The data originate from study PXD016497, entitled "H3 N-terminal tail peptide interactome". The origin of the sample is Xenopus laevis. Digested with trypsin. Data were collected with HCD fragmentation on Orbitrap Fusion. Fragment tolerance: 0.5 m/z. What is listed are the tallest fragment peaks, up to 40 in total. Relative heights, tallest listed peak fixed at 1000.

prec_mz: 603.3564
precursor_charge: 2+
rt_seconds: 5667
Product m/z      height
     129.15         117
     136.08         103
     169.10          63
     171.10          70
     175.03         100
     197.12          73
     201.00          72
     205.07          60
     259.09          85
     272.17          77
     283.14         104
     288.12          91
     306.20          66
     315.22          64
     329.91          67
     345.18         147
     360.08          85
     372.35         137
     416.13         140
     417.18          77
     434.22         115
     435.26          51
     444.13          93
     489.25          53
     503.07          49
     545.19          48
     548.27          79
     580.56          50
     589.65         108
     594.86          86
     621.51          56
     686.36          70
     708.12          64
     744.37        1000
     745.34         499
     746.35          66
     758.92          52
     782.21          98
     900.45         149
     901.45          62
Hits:
#1 FGTGVPVLFLR - secure, 99%
Monoisotopic mass: 1204.6968 Da; Precursor mass error: +1.2 ppm; Cleavages seen: 6 of 10; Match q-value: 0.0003
Marked peaks:
175.03 y1
288.12 y2
548.27 y4
744.37 y6
900.45 y8
205.07 b2
306.20 b3
345.18 b4-H2O
444.13 b5-H2O
745.34 y6 13C